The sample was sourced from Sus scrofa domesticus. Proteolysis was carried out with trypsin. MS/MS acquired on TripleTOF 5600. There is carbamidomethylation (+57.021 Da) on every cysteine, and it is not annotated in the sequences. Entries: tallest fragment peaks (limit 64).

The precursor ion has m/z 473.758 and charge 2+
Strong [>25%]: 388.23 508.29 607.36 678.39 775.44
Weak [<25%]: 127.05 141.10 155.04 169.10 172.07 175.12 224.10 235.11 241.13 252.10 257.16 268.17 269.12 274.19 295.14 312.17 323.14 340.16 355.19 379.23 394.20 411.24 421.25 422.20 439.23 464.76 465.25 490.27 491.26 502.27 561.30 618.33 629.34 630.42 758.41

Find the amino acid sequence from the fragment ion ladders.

With m/z 473.758 and charge 2+, the precursor has a neutral mass of 945.501 Da.

From the C-terminus, the y series, with water plus one proton (19.018) as its origin:
y1 175.12: +156.10 = R
y2 274.19: +99.07 = V
y3 421.25: +147.06 = F
y4 508.29: +87.04 = S
y5 607.36: +99.07 = V
y6 678.39: +71.03 = A
y7 775.44: +97.05 = P
Subtracting the last y ion from MH+: 171.07 = maybe G + N; order not shown

b series, N-terminal end first, starting from the mass of a proton (1.007):
b2 172.07: +171.06 = maybe G + N; order not shown
b3 269.12: +97.05 = P
b4 340.16: +71.04 = A
b5 439.23: +99.07 = V

What the steps support is (171.06 Da)PAVSFVR; they leave the rest open.

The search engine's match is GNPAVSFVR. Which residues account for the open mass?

GN weighs 171.064, for the gap of 171.06.
Peptide mass: 945.503 Da (calculated).

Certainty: firm, 99%
Peaks accounted for: [(388.23, "y(7)^2+"), (775.44, "y(7)"), (607.36, "y(5)"), (508.29, "y(4)"), (678.39, "y(6)"), (323.14, "b(4)-17"), (421.25, "y(3)"), (172.07, "b(2)"), (340.16, "b(4)"), (422.20, "b(5)-17"), (252.10, "b(3)-17"), (169.10, "internal PA"), (439.23, "b(5)"), (268.17, "internal PAV"), (141.10, "internal PA-28"), (269.12, "b(3)"), (465.25, "precursor-17^2+"), (155.04, "b(2)-17"), (257.16, "y(2)-17"), (175.12, "y(1)"), (274.19, "y(2)"), (464.76, "precursor-18^2+"), (491.26, "y(4)-17"), (379.23, "y(7)-18^2+"), (235.11, "internal SF"), (241.13, "a(3)"), (502.27, "internal PAVSF"), (490.27, "y(4)-18"), (411.24, "a(5)")]